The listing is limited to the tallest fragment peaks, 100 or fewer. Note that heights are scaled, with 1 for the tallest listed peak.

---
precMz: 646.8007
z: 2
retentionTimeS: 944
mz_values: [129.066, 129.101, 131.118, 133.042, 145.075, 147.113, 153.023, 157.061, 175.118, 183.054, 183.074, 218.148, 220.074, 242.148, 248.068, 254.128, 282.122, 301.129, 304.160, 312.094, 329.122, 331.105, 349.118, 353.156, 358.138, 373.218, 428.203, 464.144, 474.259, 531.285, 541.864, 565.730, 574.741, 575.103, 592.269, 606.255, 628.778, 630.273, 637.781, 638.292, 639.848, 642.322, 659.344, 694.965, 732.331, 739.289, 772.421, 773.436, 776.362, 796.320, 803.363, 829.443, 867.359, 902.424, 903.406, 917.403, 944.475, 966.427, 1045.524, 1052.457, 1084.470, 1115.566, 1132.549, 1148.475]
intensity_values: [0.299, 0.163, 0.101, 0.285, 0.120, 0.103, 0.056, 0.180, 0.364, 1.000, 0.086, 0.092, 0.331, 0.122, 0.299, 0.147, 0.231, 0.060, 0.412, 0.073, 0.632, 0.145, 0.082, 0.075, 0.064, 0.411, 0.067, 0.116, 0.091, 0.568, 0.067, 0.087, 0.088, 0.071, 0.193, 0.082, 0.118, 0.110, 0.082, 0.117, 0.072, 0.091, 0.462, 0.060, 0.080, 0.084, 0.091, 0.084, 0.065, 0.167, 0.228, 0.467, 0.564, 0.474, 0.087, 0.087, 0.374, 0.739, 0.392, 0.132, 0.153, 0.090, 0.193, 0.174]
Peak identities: 175.12 y1 +R; 373.22 y3 +PT; 474.26 y4 +T; 531.29 y5 +G; 659.34 y6 +Q; 772.42 y7 +L; 829.44 y8 +G; 944.48 y9 +D; 1045.52 y10 +T; 1132.55 y11 +S; 248.07 b2 +C(+57.02)S; 349.12 b3 +T; 464.14 b4 +D; 642.32 y6-17; 331.11 b3-18; 133.04 a1; 220.07 a2; 637.78 p-18^2+; 638.29 p-17^2+
Peptide: C(+57.02)STDGLQGTPTR (prob. 0.99)
PTMs: carbamidomethylation on C1
Theoretical neutral mass: 1291.5827 Da
Mass error: +3.2 ppm
Protein match: Peptide-N(4)-(N-acetyl-beta-glucosaminyl)asparagine amidase (png-1, Q9TW67)
Position in protein: 198-209
Protein's organism: Caenorhabditis elegans

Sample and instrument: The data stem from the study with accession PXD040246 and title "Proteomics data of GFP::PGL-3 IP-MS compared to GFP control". Biological source: Caenorhabditis elegans. Conditions of this sample: material: embryos; treatment: heat stress (26 °C); extract: GFP-Trap immunoprecipitation. The digesting enzyme was trypsin. Spectra from Orbitrap Exploris 480, fragmentation method HCD.